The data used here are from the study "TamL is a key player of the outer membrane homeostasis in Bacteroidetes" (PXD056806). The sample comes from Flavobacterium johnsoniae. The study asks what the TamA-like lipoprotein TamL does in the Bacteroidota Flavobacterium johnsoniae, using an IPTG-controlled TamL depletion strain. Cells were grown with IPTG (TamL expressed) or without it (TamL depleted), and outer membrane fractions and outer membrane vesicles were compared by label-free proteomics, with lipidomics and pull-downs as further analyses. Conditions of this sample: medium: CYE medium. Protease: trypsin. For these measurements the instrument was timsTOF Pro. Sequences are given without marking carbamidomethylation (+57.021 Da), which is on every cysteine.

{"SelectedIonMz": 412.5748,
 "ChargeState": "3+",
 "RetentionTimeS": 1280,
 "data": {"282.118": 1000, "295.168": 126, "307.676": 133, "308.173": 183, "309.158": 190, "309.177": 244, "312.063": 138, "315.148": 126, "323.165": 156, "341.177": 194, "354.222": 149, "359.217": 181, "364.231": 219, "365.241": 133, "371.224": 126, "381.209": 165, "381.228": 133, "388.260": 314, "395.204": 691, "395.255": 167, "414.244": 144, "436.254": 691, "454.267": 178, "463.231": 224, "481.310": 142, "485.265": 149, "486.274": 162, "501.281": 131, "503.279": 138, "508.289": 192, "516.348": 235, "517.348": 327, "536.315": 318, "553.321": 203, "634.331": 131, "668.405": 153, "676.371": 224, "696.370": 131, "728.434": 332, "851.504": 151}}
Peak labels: 388.260 (y3 +LQK) | 516.348 (y4 +K) | 728.434 (y6 +PD) | 282.118 (b3 +SGH) | 395.204 (b4 +I) | 508.289 (b5 +I) | 371.224 (y3-NH3) | 307.676 (y5-NH3^2) | 308.173 (internal GHI) | 454.267 (internal IPDK)
Shortlist:
  SGHIIPDKLQK - 99%
Mods: none; Error: -0.6 ppm; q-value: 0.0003; Protein: HD domain-containing protein (SAMN05444388_12514, A0A1M5W8M0); Residues: 153-163; Protein's organism: Flavobacterium johnsoniae; Residues the ladder does not order: S1-H3, P6-D7, L9-K11